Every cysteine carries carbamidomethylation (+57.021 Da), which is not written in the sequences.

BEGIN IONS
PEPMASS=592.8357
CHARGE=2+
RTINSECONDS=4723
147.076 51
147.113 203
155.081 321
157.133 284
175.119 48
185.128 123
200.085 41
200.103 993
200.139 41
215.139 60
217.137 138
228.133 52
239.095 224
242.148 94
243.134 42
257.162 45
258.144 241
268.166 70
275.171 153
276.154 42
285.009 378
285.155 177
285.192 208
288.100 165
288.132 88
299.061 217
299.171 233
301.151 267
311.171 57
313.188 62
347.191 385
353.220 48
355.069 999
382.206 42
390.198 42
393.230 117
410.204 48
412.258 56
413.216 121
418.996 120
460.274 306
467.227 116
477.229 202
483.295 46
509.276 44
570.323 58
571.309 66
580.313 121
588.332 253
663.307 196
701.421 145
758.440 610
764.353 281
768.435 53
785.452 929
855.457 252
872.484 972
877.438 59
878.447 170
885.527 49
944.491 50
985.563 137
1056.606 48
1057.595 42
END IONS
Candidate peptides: {"GAALNGIQIAEK": 0.99}
Modifications: none
Monoisotopic mass: 1183.6561 Da
Cleavages seen: 10 of 11
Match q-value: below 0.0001
Protein: Aspartate-semialdehyde dehydrogenase (asd, A0A150WRQ3)
Observed mass: 1183.657 Da
Order not fixed by the main ion series: G1-A2
Ions assigned:
* 147.113 = y(1)
* 157.133 = int(AL-CO)
* 185.128 = int(AL)
* 200.103 = b(3)
* 200.139 = int(LN-CO)
* 228.133 = int(LN)
* 242.148 = int(IQ)
* 258.144 = y(2)-H2O
* 276.154 = y(2)
* 285.155 = int(LNG)
* 285.192 = a(4)
* 299.171 = int(ALN)
* 313.188 = b(4)
* 347.191 = y(3)
* 410.204 = b(5)-NH3
* 412.258 = int(GIQI)
* 413.216 = int(NGIQ)
* 460.274 = y(4)
* 467.227 = b(6)-NH3
* 570.323 = y(5)-H2O
* 571.309 = y(5)-NH3
* 580.313 = b(7)-NH3
* 588.332 = y(5)
* 701.421 = y(6)
* 758.440 = y(7)
* 855.457 = y(8)-NH3
* 872.484 = y(8)
* 985.563 = y(9)
* 1056.606 = y(10)
Probably co-isolated: SSMITWSDQK [z=2] - y(2) 275.171, y(3) 390.198, y(4) 477.229, y(5) 663.307, y(6) 764.353, y(7) 877.438

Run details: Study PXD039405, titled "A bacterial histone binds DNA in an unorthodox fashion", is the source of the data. Recorded for this sample: organism: Bdellovibrio bacteriovorus; material: cells; extract: whole cell extract; method: Q Exactive, HCD, 120 min gradient. Proteins were proteolysed with trypsin. Fragmentation type: HCD.